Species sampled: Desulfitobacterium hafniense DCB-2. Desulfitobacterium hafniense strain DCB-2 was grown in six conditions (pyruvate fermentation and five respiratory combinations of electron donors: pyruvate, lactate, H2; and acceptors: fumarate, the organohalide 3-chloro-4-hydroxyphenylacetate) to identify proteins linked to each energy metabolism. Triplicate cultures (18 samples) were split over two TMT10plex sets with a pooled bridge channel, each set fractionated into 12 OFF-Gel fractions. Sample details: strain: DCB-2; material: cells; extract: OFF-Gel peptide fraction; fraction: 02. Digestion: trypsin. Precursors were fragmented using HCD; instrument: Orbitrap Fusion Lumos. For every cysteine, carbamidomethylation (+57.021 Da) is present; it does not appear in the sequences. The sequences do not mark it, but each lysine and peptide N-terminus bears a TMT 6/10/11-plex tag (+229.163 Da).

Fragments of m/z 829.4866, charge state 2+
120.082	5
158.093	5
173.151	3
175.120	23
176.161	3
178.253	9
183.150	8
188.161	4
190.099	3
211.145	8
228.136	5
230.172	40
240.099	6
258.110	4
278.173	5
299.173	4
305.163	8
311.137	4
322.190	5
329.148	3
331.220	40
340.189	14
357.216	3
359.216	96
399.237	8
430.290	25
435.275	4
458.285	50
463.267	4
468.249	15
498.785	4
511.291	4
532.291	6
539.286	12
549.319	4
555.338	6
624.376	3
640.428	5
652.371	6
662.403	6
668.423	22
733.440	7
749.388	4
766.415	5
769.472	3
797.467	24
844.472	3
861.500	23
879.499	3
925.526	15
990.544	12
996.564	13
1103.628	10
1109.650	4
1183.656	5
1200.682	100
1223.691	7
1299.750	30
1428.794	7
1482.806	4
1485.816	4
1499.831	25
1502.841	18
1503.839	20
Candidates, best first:
  EVPLEQALNLFR - secure, 99%
PTMs: only the fixed ones
Elemental formula: C73[13C]4H125N18[15N]O21
Bonds covered: 11 of 11
Protein match: Exodeoxyribonuclease 7 small subunit (xseB, Q24V01)
Residues: 25-36
Observed mass: 1656.959 Da
Peak labels: 120.08 = imm(F); 158.09 = y_1-NH3; 175.12 = y_1; 183.15 = int. PL-CO; 211.15 = int. PL; 228.14 = int. LN; 230.17 = whole tag; 240.10 = int. EQ-H2O; 258.11 = int. EQ; 299.17 = int. ALN; 305.16 = y_2-NH3; 311.14 = int. EQA-H2O; 322.19 = y_2; 329.15 = int. EQA; 331.22 = a_1; 340.19 = int. PLE; 359.22 = b_1; 430.29 = a_2; 435.28 = y_3; 458.29 = b_2; 468.25 = int. PLEQ; 532.29 = y_4-NH3; 539.29 = int. PLEQA; 549.32 = y_4; 555.34 = b_3; 640.43 = a_4; 652.37 = int. PLEQAL; 662.40 = y_5; 668.42 = b_4; 733.44 = y_6; 769.47 = a_5; 797.47 = b_5; 844.47 = y_7-NH3; 861.50 = y_7; 925.53 = b_6; 990.54 = y_8; 996.56 = b_7; 1103.63 = y_9; 1109.65 = b_8; 1183.66 = y_10-NH3; 1200.68 = y_10; 1223.69 = b_9; 1299.75 = y_11